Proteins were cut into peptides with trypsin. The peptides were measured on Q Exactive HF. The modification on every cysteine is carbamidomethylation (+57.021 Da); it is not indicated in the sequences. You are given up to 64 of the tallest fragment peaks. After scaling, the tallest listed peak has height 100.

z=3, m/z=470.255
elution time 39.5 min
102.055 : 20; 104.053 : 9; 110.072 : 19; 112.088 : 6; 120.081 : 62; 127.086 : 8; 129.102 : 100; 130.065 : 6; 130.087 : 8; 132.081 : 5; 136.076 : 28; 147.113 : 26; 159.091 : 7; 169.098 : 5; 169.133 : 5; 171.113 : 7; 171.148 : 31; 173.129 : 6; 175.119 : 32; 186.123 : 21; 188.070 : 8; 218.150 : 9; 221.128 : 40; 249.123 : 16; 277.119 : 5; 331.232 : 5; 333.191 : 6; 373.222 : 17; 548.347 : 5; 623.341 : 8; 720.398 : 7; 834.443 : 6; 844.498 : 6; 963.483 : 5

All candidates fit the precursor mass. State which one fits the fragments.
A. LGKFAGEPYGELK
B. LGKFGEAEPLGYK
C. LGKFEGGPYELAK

Candidate C: LGKFEGGPYELAK. Matches (b and y ions) = 3 for A, 3 for B and 8 for C.

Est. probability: 0.99
Assignments: 129.102 [y1-H2O], 120.081 [imm F], 136.076 [imm Y], 147.113 [y1], 102.055 [imm E], 218.150 [y2], 623.341 [y5], 130.087 [y1-NH3], 171.113 [b2], 720.398 [y6], 834.443 [y8], 333.191 [int GKF], 963.483 [y9], 331.232 [y3]